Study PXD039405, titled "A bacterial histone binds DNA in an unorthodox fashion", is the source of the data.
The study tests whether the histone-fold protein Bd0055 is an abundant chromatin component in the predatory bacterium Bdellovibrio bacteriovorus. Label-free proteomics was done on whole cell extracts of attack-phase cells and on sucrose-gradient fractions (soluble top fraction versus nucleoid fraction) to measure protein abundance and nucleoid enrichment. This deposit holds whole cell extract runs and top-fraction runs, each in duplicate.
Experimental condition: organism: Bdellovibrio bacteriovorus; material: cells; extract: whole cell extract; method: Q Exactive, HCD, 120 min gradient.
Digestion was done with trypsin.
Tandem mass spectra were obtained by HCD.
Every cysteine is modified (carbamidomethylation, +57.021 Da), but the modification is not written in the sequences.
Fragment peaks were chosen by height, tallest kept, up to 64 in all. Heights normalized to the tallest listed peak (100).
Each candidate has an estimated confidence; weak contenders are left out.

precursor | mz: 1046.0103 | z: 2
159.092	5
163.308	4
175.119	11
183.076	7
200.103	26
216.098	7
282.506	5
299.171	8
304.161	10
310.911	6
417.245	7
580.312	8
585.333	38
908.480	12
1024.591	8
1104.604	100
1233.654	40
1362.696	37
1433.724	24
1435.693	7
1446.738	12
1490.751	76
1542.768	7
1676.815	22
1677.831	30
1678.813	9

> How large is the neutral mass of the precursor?
By the relation M = (m/z − 1.00728) × 2, M is 2090.006 Da.

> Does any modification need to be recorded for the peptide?
No, nothing to report.

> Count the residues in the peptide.
18 amino acid residues.

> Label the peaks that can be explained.
y1 +R = 175.119, y2 +E = 304.161, y3 +I = 417.245, y4 +Y = 580.312, y7 +SQL = 908.480, y9 +PV = 1104.604, y10 +E = 1233.654, y11 +E = 1362.696, y12 +A = 1433.724, y13 +G = 1490.751, y14 +W = 1676.815, b2 +AQ = 200.103, b2-NH3 = 183.076, internal-TN = 216.098, Imm-W = 159.092, y14+i = 1677.831

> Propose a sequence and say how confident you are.
AQTNWGAEEPVSQLYIER
Chance of being right: 0.99

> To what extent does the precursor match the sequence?
The deviation from the calculated m/z of 1046.0107 is -0.4 ppm.

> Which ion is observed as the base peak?
The peak at m/z 1104.604 is the ion y9, which here means the last 9 residues (PVSQLYIER), charge 1+.

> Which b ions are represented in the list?
b2.

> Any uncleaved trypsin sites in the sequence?
Missed cleavages: none.